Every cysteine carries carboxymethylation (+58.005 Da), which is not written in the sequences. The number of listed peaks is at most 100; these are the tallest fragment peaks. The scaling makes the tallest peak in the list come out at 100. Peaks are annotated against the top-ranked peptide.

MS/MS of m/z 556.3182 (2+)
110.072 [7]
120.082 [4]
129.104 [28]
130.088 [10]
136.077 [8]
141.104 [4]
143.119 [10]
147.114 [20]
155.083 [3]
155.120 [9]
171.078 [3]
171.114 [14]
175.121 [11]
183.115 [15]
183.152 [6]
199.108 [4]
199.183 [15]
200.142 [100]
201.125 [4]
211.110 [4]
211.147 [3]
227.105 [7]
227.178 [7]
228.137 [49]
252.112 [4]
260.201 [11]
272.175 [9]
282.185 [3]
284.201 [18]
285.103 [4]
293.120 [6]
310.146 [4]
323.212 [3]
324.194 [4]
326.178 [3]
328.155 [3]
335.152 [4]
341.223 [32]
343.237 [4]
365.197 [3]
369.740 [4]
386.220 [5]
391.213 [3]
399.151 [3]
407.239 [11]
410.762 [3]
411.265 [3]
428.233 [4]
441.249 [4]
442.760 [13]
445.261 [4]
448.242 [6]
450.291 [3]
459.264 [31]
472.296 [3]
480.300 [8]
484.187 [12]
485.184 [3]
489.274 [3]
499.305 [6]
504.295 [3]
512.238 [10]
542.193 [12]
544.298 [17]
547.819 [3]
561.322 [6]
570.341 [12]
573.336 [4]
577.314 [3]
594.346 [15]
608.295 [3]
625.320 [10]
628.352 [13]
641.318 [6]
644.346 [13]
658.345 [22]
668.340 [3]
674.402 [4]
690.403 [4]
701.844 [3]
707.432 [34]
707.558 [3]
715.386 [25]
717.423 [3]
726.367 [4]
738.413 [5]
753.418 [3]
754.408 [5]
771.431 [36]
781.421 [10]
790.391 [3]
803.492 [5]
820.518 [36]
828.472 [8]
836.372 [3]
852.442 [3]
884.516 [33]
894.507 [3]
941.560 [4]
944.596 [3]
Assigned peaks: 147.114 is y1, 260.201 is y2, 407.239 is y3, 544.298 is y4, 658.345 is y5, 771.431 is y6, 386.220 is y6 2+, 884.516 is y7, 442.760 is y7 2+, 499.305 is y8 2+, 228.137 is b2, 341.223 is b3, 852.442 is b7, 129.104 is y1-H2O, 130.088 is y1-NH3, 343.237 is y3-CH4SO, 480.300 is y4-CH4SO, 594.346 is y5-CH4SO, 641.318 is y5-NH3, 707.432 is y6-CH4SO, 754.408 is y6-NH3, 820.518 is y7-CH4SO, 410.762 is y7-CH4SO 2+, 211.110 is b2-NH3, 323.212 is b3-H2O, 324.194 is b3-NH3, 200.142 is a2, 547.819 is p-NH3 2+, 365.197 is int(LNH), 399.151 is int(NHM(ox)), 512.238 is int(LNHM(ox)), 110.072 is imm(H)
Candidate: NLLLNHM(ox)IK (confidence 0.99)
Modifications: oxidation on M7 | Molecular formula: C49H86N14O13S | Share of listed intensity explained: 55% | Cleavages seen: 8 of 8 | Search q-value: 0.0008 | Measured neutral mass: 1110.622 Da
Likely co-fragmented peptide: AVLIAGQPGTGK (2+), giving 171.114 is b2, 284.201 is b3, 459.264 is y5, 644.346 is y7, 715.386 is y8, 828.472 is y9, 941.560 is y10

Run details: Sampled organism(s): Sus scrofa. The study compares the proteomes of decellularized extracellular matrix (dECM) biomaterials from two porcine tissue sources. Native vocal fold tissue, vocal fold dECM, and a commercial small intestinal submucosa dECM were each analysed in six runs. Recorded for this sample: material: small intestinal submucosa; treatment: decellularized (commercial). The enzyme used for digestion was trypsin. What were the spectra measured on? Orbitrap Fusion.